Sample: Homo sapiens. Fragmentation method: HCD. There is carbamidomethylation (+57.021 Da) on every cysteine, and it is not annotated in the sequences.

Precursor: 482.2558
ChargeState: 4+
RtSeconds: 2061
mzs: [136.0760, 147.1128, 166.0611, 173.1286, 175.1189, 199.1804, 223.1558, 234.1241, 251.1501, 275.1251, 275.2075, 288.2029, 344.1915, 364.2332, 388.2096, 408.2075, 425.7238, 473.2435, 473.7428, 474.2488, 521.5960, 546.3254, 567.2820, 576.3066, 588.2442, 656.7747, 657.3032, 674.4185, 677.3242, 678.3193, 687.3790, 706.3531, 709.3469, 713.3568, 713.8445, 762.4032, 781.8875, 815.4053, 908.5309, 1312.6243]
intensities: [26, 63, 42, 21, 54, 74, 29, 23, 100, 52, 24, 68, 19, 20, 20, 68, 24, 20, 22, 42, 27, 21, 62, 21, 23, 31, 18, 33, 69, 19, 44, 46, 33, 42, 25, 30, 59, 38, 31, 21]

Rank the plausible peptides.
IIHHLDECPHSQALKK [99%]

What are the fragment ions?
251.1501 → b4^2
199.1804 → a2
147.1128 → y1
567.2820 → y14^3
781.8875 → y13^2
713.3568 → y12^2
674.4185 → y6
908.5309 → y8
521.5960 → y13^3
275.2075 → y2
1312.6243 → y11
364.2332 → b3
388.2096 → int(IHH)

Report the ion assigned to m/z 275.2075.
m/z: 275.2075 | Ion: y2 | Description: the last 2 residues (KK), charge 1+

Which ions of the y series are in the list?
y1, y2, y6, y8, y11, y12, y13 and y14.

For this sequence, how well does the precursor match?
theoretical_mz=482.2558; error=0.0 ppm.